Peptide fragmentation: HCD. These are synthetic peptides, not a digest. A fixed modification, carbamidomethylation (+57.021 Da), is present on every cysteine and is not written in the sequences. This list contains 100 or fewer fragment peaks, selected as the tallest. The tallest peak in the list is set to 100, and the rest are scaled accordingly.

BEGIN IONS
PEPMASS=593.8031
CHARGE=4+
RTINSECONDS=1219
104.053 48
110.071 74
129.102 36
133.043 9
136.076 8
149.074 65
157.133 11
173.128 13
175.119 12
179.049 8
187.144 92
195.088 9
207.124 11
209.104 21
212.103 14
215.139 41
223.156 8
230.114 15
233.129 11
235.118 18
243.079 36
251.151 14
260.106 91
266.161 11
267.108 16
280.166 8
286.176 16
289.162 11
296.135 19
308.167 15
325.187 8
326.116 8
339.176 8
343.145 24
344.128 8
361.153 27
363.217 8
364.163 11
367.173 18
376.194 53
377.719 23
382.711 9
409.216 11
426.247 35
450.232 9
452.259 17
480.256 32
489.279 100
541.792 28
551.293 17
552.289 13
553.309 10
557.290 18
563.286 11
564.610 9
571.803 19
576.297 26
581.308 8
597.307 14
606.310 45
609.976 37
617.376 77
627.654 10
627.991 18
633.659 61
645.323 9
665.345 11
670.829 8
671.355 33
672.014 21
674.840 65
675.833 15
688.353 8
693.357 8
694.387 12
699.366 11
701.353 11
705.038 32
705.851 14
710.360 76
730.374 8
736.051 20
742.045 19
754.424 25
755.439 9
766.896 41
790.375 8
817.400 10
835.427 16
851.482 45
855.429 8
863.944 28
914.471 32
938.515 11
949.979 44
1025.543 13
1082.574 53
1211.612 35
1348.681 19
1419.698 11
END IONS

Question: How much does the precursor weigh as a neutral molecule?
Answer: Neutral mass = 4 × (m/z − 1.00728) = 2371.183 Da.

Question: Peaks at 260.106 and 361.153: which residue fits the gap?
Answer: Gap 101.047: threonine (T), residue mass 101.048.

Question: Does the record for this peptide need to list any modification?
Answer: No, nothing to report.

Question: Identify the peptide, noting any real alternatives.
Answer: MQTLATGHLAHEGSSPHKLSGGR
Chance of being right: 99%
Other contenders: none

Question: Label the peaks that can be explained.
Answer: 104.05: immonium M | 110.07: immonium H | 175.12: y1 | 187.14: int TL-28 | 195.09: int GH | 207.12: int PH-28 | 209.10: int AH | 212.10: int QT-18 | 215.14: int TL | 223.16: int HL-28 | 230.11: int QT | 235.12: int PH | 243.08: b2-17 | 251.15: int HL | 260.11: b2 | 266.16: int HK | 267.11: int HE | 286.18: int TLA | 289.16: y3 | 296.14: int TGH | 343.15: b3-18 | 344.13: b3-17 | 361.15: b3 | 363.22: int PHK | 367.17: int ATGH | 376.19: y4 | 377.72: y7^2+ | 426.25: y8^2+ | 450.23: y13^3+ | 489.28: y5 | 541.79: y11^2+ | 557.29: y16^3+ | 576.30: y17^3+ | 597.31: y12-18^2+ | 606.31: y12^2+ | 609.98: y18^3+ | 617.38: y6 | 633.66: y19^3+ | 671.36: y20^3+ | 674.84: y13^2+ | 701.35: y14-18^2+ | 705.04: y21^3+ | 710.36: y14^2+ | 754.42: y7 | 766.90: y15^2+ | 835.43: y16^2+ | 851.48: y8 | 855.43: y17-17^2+ | 863.94: y17^2+ | 914.47: y18^2+ | 938.52: y9 | 949.98: y19^2+ | 1025.54: y10 | 1082.57: y11 | 1211.61: y12 | 1348.68: y13 | 1419.70: y14

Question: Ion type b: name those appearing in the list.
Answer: b2 and b3.

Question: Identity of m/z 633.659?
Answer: At m/z 633.659: y19^3+, corresponding to the last 19 residues (ATGHLAHEGSSPHKLSGGR), charge 3+.